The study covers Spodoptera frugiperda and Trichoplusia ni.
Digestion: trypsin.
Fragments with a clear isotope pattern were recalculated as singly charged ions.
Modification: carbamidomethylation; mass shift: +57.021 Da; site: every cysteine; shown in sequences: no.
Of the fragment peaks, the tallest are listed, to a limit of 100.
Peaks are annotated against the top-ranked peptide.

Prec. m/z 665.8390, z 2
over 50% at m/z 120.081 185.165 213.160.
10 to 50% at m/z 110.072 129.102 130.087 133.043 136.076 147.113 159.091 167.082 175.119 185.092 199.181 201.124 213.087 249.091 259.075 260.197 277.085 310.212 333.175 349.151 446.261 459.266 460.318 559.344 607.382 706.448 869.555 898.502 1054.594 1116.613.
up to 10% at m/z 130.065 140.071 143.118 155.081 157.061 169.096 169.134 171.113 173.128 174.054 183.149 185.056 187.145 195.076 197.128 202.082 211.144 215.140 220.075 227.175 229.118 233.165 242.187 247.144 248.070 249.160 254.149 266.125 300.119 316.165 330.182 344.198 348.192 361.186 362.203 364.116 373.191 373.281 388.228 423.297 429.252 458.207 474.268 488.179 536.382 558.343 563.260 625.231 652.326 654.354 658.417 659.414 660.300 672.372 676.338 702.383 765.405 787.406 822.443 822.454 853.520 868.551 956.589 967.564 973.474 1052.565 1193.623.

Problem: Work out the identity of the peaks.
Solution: y1 (147.113), y2 (260.197), y3 (373.281), y4 (460.318), y5 (607.382), y6 (706.448), y7 (853.520), y8 (967.564), y9 (1054.594), b2 (277.085), b3 (364.116), b5 (625.231), y1-H2O (129.102), y1-NH3 (130.087), y2-H2O (242.187), b2-CH4SO (213.087), b2-H2O (259.075), b3-CH4SO (300.119), b6-CH4SO (660.300), a2 (249.091), int. FSI-H2O (330.182), int. FSI (348.192), int. SNF (349.151), int. NFV (361.186), Imm-F (120.081)

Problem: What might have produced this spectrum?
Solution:
- M(ox)ESNFVFSIIK: high, 99%

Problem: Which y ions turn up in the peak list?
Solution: y1, y2, y3, y4, y5, y6, y7, y8 and y9.

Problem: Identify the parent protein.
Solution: RNA polymerase II-associated protein 1 (LOC118274744, A0A9R0DD14, Spodoptera frugiperda), residues 859 to 869; it is shared, with other genes numbering 1.